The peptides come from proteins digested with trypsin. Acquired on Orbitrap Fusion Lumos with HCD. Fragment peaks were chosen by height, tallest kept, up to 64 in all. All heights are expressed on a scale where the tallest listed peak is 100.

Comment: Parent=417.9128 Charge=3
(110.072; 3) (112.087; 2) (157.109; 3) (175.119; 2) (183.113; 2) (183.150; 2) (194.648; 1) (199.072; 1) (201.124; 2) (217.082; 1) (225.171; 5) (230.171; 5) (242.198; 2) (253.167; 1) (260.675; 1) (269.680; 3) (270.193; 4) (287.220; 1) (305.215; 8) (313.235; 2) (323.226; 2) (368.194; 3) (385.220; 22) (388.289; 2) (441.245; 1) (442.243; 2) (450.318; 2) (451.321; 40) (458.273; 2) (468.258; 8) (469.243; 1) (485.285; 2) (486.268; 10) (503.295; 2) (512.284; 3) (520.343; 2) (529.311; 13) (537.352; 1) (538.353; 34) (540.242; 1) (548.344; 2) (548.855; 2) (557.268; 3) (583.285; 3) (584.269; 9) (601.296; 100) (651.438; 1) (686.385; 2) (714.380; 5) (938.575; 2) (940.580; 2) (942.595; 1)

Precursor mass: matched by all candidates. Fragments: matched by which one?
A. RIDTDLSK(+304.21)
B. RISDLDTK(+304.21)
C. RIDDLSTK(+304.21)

A
Match counts for b and y ions: 9 for A, 2 for B and 3 for C.

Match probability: 0.99
Interpreted peaks: Imm-R-NH3 at 112.087, LS-H2O internal at 183.113, DT-H2O internal at 199.072, LS internal at 201.124, DT internal at 217.082, a2+ at 242.198, b2-NH3+ at 253.167, y2-H2O++ at 260.675, y2++ at 269.680, b2+ at 270.193, whole tag at 305.215, b3-NH3+ at 368.194, b3+ at 385.220, y1+ at 451.321, a4+ at 458.273, b4-H2O+ at 468.258, b4-NH3+ at 469.243, b4+ at 486.268, y2-H2O+ at 520.343, y2+ at 538.353, b5-H2O+ at 583.285, b5-NH3+ at 584.269, b5+ at 601.296, y3+ at 651.438, a6+ at 686.385, b6+ at 714.380